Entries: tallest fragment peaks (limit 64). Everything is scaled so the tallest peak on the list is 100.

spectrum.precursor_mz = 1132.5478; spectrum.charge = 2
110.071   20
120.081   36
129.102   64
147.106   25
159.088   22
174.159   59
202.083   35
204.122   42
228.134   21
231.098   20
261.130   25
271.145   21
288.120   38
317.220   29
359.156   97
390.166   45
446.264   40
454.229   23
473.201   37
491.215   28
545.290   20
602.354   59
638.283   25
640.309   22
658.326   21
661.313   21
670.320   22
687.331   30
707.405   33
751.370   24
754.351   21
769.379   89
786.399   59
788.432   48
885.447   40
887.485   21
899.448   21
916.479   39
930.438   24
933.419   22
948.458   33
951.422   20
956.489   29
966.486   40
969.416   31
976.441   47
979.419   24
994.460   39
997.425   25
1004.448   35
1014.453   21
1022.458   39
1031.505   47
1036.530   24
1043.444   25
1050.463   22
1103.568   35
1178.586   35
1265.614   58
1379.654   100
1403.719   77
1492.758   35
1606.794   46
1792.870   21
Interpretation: TEGAIWNINSFDQWGVELGK
Certainty: 99%
Modified residues: none; Molecular formula: C103H150N26O32; Calculated monoisotopic mass: 2263.0909 Da; Error: -4.4 ppm; Share of listed intensity explained: 41%; Bonds covered: 15 of 19; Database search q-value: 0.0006; Specificity: one end was not made by the enzyme; Order not fixed by the main ion series: T1-E2, G15-V16, L18-K20
Fragment assignments:
y12 1379.654
b4 359.156
y1-H2O 129.102
y6 602.354
y11 1265.614
y7 788.432
y9 1031.505
y14 1606.794
y4 446.264
b8 885.447
y8 916.479
b3 288.120
imm(F) 120.081
y13 1492.758
y10 1178.586
y3 317.220
b5-H2O 454.229
b6-H2O 640.309
y15 1792.870
b6 658.326
b7-H2O 754.351
b2 231.098

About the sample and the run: The peptides come from proteins digested with trypsin.